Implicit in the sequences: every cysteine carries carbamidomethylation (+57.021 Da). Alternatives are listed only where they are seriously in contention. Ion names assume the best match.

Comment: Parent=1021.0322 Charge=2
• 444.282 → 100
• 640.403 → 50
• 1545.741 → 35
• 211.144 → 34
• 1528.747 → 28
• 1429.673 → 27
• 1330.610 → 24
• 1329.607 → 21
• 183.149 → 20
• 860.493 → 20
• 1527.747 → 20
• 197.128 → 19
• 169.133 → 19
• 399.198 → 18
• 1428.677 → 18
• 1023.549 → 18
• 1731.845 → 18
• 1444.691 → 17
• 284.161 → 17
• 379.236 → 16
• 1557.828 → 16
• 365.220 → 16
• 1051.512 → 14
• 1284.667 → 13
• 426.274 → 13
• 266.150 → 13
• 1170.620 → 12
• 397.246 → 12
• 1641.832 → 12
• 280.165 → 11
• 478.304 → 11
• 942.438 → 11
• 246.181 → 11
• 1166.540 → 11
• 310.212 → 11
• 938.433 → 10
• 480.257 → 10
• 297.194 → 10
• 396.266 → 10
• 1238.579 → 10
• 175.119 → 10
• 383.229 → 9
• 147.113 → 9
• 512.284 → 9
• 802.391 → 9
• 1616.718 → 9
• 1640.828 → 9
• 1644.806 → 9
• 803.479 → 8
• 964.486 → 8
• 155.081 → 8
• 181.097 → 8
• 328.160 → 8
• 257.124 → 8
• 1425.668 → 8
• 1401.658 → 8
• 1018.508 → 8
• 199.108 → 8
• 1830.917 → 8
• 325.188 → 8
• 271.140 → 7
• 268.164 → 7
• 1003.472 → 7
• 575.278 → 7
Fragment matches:
y1+ 147.113
y2+ 246.181
y4+ 444.282
y6+ 640.403
y8+ 860.493
y9+ 1023.549
y9++ 512.284
y10+ 1170.620
y11+ 1284.667
y12+ 1444.691
y13+ 1545.741
y14+ 1644.806
y15+ 1731.845
y16+ 1830.917
y17++ 964.486
b2+ 211.144
b3+ 310.212
b4+ 397.246
b9+ 1018.508
b11+ 1238.579
b12+ 1401.658
y4-H2O+ 426.274
y13-H2O+ 1527.747
b4-H2O+ 379.236
b5-H2O+ 478.304
a2+ 183.149
PV-CO internal 169.133
PT-H2O internal 181.097
PV internal 197.128
PT internal 199.108
PVS-H2O internal 266.150
PVS internal 284.161
PVSV internal 383.229
y13-H2O+ 13C 1528.747
Sequence: IPVSVTCNFYGYPVPTVK
Est. probability: 90%
Mods: only the fixed ones; Elemental formula: C96H145N21O26S; Theoretical neutral mass: 2040.0390 Da; Error: +5.3 ppm; Cleavages seen: 15 of 17; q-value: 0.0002; Protein: Uncharacterized protein (PMEA_00008413, A0AAU9WNB8); Position in protein: 435-452; Stretches of unproven order: P13-V14, P15-T16

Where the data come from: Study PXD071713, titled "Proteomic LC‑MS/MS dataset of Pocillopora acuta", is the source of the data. Derived from Pocillopora acuta. Sample details: material: whole larvae (pool of 10); time: stage 4 settler. The digest was prepared with trypsin. Note that the data were acquired on Q Exactive HF with HCD fragmentation.